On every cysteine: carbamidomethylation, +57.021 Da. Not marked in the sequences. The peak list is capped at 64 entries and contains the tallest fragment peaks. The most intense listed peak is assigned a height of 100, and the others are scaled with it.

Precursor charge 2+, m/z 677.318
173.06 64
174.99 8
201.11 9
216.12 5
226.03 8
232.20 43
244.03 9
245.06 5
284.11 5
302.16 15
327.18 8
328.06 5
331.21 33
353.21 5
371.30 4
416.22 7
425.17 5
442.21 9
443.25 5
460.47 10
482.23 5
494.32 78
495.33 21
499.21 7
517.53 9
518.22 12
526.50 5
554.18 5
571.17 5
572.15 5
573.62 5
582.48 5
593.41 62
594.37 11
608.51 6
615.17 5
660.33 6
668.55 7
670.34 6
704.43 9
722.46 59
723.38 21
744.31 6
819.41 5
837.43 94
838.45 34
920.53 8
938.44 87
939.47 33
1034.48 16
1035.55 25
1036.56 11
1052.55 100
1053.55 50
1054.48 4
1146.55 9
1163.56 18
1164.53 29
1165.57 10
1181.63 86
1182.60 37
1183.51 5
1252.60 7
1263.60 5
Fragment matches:
232.20,y_2+
331.21,y_3+
494.32,y_4+
593.41,y_5+
722.46,y_6+
837.43,y_7+
938.44,y_8+
1052.55,y_9+
1181.63,y_10+
1252.60,y_11+
173.06,b_2+
302.16,b_3+
416.22,b_4+
704.43,y_6-H2O+
819.41,y_7-H2O+
920.53,y_8-H2O+
1034.48,y_9-H2O+
1035.55,y_9-NH3+
1163.56,y_10-H2O+
1164.53,y_10-NH3+
284.11,b_3-H2O+
499.21,b_5-H2O+
744.31,b_7-NH3+
668.55,prec-H2O++
495.33,y_4+ M+1
594.37,y_5+ M+1
723.38,y_6+ M+1
838.45,y_7+ M+1
939.47,y_8+ M+1
1036.56,y_9-NH3+ M+1
1053.55,y_9+ M+1
1165.57,y_10-NH3+ M+1
1182.60,y_10+ M+1
Rank 1: TAENTDEVYVGR
Confidence in the match: 99%
PTMs: none
Formula: C56H88N16O23
Monoisotopic mass: 1352.6208 Da
Explained intensity: 85%
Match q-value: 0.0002
Observed mass: 1352.621 Da

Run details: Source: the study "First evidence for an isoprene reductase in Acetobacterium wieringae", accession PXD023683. Sample details: organism: enrichment culture (Acetobacterium wieringae and Comamonas sp.); material: cells; medium: H2/bicarbonate minimal medium; treatment: isoprene; time: 10 days. Proteolysis was carried out with trypsin. MS2 spectra: HCD, acquired on Orbitrap Fusion Lumos. Fragment m/z values are accurate only to about 0.5.